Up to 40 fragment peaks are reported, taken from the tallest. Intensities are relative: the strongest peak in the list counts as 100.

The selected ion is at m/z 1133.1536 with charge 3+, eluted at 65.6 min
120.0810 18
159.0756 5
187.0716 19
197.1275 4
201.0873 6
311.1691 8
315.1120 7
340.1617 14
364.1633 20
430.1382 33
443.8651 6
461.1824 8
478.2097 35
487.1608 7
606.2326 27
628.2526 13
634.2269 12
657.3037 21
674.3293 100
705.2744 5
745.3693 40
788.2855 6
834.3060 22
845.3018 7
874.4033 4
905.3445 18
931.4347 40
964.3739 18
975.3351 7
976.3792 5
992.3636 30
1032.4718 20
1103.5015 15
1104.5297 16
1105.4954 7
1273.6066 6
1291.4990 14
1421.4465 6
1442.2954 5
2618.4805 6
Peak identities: 364.16 y3, 478.21 y4, 674.33 y6, 745.37 y7, 874.40 y8, 931.43 y9, 1032.47 y10, 1103.50 y11, 1273.61 y13, 187.07 b2, 1291.50 b13, 461.18 y4-NH3, 657.30 y6-NH3, 159.08 a2, 197.13 internal PV, 201.09 internal AE, 311.17 internal PVN, 315.11 internal PGC(+57.02), 340.16 internal PGAN, 430.14 internal PGC(+57.02)D, 487.16 internal PGC(+57.02)DG, 634.23 internal PGC(+57.02)DGF, 120.08 imm. F
Peptide candidates: {"DALPGANC(+57.02)GAC(+57.02)GFPGC(+57.02)DGFAEAVATGEAPVNGC(+57.02)K": "90%"}
Chemical formula: C140H213N41O50S4
Precursor mass error: +3.6 ppm
Intensity explained: 69%
Cleavages seen: 11 of 33
Precursor neutral mass: 3396.439 Da

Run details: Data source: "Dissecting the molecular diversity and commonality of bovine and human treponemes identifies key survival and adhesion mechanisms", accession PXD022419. Sample details: material: cell pellet. Proteins were digested with trypsin. The mass spectrometer used for acquisition was Q Exactive.